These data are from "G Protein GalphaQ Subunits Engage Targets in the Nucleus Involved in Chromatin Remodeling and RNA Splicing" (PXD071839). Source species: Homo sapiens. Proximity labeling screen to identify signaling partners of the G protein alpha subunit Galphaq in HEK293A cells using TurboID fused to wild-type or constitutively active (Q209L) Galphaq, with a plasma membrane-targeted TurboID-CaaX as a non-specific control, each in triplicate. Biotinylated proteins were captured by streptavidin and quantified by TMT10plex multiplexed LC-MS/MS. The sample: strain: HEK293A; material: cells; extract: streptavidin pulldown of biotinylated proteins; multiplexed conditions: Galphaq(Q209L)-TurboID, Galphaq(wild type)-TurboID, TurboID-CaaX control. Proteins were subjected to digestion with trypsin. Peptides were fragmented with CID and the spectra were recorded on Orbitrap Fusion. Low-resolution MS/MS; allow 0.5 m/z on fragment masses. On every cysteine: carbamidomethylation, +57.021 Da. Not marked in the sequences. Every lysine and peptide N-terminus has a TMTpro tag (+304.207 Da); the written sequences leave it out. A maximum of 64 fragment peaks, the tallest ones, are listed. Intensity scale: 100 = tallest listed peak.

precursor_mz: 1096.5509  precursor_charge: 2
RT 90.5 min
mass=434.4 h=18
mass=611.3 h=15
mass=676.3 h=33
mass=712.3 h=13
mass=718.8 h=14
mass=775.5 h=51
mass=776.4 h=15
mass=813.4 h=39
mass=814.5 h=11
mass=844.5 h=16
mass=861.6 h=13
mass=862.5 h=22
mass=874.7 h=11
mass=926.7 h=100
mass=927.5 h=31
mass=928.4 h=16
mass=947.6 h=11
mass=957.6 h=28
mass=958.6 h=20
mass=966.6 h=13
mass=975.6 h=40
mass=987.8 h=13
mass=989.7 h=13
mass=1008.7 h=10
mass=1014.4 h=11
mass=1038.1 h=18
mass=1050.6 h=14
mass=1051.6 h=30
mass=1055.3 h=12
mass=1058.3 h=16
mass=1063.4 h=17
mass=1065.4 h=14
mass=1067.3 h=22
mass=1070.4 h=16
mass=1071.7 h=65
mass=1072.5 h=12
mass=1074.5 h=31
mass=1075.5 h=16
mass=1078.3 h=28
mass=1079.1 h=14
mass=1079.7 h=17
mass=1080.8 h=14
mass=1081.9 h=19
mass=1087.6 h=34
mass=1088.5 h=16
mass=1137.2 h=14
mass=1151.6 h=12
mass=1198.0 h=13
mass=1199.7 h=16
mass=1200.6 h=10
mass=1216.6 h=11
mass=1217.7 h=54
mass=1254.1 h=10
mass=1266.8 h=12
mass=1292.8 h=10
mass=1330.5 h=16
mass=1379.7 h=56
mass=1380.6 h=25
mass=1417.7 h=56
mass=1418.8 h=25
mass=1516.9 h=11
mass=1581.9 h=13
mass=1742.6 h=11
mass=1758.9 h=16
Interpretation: ENQVSIECDTTCK
Probability: 0.99
Intensity explained: 44%; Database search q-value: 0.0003; Protein: NF-X1-type zinc finger protein NFXL1 (NFXL1, Q6ZNB6); Location: 816-828; Organism: Homo sapiens
Peak identities:
611.3,y2
712.3,y3
813.4,y4
1217.7,y7
1330.5,y8
1417.7,y9
1516.9,y10
1758.9,y12
676.3,b3
775.5,b4
862.5,b5
975.6,b6
1379.7,b9
1581.9,b11
844.5,b5-H2O
957.6,b6-H2O
947.6,a6
434.4,b1 or y1-NH3
1087.6,precursor-H2O(2+)
776.4,b4 isotope
814.5,y4 isotope
1380.6,b9 isotope
1418.8,y9 isotope